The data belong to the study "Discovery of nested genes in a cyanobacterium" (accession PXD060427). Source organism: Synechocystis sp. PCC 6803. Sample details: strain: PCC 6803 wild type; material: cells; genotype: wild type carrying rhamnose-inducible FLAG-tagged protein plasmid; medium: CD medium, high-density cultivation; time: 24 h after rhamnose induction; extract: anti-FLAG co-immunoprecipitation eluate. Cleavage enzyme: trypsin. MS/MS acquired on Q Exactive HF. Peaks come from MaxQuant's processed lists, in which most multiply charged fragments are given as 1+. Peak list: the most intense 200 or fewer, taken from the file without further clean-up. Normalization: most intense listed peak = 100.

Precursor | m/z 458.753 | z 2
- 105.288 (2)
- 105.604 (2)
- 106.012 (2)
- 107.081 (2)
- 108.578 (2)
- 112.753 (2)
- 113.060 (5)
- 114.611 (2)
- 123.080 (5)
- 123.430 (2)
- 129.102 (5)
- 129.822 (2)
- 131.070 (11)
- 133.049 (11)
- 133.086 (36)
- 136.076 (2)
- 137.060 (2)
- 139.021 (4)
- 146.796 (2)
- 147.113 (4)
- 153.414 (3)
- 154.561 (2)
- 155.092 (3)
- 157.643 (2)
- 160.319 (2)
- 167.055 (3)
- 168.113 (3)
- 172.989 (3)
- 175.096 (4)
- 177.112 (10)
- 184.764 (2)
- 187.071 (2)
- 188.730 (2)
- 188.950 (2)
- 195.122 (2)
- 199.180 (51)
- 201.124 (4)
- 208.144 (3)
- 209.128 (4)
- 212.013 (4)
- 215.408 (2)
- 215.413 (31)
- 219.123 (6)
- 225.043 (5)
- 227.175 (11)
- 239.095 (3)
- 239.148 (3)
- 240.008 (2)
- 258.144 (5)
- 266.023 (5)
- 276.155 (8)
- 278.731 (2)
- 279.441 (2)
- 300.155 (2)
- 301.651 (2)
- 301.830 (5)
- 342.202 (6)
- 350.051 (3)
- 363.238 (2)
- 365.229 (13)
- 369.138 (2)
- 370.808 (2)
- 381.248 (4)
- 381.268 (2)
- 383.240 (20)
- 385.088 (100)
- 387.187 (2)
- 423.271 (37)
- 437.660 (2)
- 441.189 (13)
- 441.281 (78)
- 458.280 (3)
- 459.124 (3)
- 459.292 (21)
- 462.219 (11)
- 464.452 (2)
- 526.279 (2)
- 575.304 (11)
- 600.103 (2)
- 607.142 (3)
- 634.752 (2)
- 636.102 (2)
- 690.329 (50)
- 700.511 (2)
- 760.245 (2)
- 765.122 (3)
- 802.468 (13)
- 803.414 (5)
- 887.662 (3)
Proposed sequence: LIDLGEEK
Probability correct: 0.99
Mods: none
Calculated mass: 915.4913 Da
Share of listed intensity explained: 23%
Source protein: Photosystem II assembly lipoprotein Ycf48 (ycf48, P73069)
Precursor neutral mass: 915.491 Da
Stretches of unproven order: G5-E6
Labelled peaks:
| m/z | ion |
|---|---|
| 129.102 | y1-18 |
| 147.113 | y1 |
| 199.180 | a2 |
| 227.175 | b2 |
| 258.144 | y2-18 |
| 276.155 | y2 |
| 300.155 | internal LGE |
| 342.202 | b3 |
| 387.187 | y3-18 |
| 462.219 | y4 |
| 575.304 | y5 |
| 690.329 | y6 |
| 803.414 | y7 |